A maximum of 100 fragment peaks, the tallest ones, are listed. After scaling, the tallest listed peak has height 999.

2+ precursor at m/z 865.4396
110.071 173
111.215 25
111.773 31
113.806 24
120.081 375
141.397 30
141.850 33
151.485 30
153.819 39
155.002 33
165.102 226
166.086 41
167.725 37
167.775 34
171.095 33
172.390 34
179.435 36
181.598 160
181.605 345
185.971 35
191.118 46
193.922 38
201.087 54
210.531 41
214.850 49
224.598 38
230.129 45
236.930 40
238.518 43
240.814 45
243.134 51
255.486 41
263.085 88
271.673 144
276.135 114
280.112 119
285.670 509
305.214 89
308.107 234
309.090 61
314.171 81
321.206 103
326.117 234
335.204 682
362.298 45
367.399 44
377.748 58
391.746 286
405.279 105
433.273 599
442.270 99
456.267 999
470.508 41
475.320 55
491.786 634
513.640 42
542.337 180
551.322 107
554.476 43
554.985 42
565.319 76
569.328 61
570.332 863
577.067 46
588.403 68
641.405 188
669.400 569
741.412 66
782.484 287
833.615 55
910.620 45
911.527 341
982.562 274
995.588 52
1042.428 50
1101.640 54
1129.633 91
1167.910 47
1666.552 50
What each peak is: 166.086 [y1 +F], 326.117 [y2 +C(cam)], 433.273 [b1 +(tmtpro)-Q], 570.332 [b2 +H], 669.400 [b3 +V], 782.484 [b4 +L], 911.527 [b5 +E], 456.267 [b5²⁺], 982.562 [b6 +A], 491.786 [b6²⁺], 1129.633 [b7 +F], 565.319 [b7²⁺], 308.107 [y2-H2O], 405.279 [a1], 542.337 [a2], 641.405 [a3], 1101.640 [a7], 201.087 [int. EA], 243.134 [int. LE], 276.135 [int. FQ], 314.171 [int. LEA], 110.071 [Imm-H], 120.081 [Imm-F], 305.214 [cleaved tag]
Assignment: (tmtpro)-QHVLEAFQFC(cam)F
Confidence in the match: confident
Not ruled out: none
Mods: a TMTpro tag on the N-terminus and carbamidomethylation on C10 | Elemental formula: C75[13C]7H117N17[15N]2O20S | Calculated mass: 1728.8619 Da | Precursor error: +1.6 ppm | Bonds covered: 9 of 10 | Protein match: D-3-phosphoglycerate dehydrogenase (Phgdh, Q61753) | Location: 523-533 | Organism: Mus musculus | Measured neutral mass: 1728.865 Da | Residues the ladder does not order: Q8-F9

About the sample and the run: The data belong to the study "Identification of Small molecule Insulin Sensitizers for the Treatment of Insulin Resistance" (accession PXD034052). The sample derives from Mus musculus. The sample: multiplex: pooled TMTpro-16plex channels of mixed experimental conditions. The digestion used trypsin. How were the spectra acquired? On Orbitrap Eclipse, using HCD.